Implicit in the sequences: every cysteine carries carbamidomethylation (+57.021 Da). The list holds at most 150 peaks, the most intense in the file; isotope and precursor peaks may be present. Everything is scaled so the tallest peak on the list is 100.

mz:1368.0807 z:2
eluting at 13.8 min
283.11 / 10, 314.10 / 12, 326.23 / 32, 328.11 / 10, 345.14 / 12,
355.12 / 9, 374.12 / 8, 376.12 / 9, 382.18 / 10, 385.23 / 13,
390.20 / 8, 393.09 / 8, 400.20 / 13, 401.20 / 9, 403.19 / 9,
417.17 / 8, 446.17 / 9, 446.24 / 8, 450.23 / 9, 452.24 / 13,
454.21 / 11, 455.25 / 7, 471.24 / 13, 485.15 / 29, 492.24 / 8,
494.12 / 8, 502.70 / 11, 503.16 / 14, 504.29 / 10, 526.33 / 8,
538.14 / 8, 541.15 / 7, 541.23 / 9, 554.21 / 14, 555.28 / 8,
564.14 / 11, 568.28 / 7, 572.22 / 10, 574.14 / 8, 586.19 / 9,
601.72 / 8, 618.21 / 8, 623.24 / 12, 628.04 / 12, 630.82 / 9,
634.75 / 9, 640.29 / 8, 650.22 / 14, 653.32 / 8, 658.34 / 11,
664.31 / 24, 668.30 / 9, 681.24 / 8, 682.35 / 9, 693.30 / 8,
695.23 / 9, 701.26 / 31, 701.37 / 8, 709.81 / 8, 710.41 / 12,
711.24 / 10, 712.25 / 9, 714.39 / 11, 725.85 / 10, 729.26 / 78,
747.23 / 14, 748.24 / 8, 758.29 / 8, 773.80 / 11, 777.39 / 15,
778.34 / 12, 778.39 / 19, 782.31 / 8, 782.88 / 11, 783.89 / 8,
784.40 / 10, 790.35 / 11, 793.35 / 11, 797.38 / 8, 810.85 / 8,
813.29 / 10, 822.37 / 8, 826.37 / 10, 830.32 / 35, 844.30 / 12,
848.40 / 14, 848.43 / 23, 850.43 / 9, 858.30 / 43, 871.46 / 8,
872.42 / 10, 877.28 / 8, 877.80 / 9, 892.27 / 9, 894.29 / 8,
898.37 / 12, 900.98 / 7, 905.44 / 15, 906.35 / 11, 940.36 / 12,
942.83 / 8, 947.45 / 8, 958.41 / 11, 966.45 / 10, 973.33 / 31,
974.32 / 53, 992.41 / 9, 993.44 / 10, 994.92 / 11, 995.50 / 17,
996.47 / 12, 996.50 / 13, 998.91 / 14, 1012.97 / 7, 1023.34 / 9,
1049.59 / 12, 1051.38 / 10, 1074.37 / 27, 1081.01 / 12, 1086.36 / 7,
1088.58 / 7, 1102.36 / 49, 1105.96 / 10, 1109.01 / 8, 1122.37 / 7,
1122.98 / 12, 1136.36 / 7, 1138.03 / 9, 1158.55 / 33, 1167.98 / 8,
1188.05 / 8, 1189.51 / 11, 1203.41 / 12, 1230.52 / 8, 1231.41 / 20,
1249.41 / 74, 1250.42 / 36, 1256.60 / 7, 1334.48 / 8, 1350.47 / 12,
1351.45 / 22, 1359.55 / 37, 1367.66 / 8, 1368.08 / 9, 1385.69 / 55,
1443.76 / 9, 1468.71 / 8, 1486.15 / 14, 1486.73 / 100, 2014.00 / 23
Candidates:
1. TNEYRLAFYQVTPEEDEEEDEE [probable]
Chemical formula: C117H167N27O49 | Calculated mass: 2734.1406 Da | Mass error: +2.3 ppm | Cleavages seen: 11 of 21 | Source protein: Large ribosomal subunit protein eL22A (RPL22A, P05749) | Residues: 100-121 | Species: Saccharomyces cerevisiae | Precursor neutral mass: 2734.147 Da
Peak annotations:
  328.11 b3-NH3
  345.14 b3
  374.12 y3-H2O
  382.18 internal AFY
  492.24 internal YQVT
  503.16 y4-H2O
  650.22 y5
  664.31 b5
  729.26 internal PEEDEE
  777.39 b6
  848.40 b14-NH3++
  848.43 b7
  894.29 y7
  995.50 b8
  996.50 b8 13C
  1023.34 y8
  1105.96 y18-NH3++
  1158.55 b9
  1231.41 y10-H2O
  1249.41 y10
  1250.42 y10 13C
  1350.47 y11
  1359.55 prec-NH3++
  1368.08 prec++
  1385.69 b11
  1468.71 b12-H2O
  1486.73 b12

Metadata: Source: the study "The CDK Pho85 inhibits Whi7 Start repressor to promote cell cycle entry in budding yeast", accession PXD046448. The sample is from Saccharomyces cerevisiae. Recorded for this sample: genotype: wild type; method: TiO2 phospho enrichment, timsTOF Flex ddaPASEF. For digestion, trypsin was used.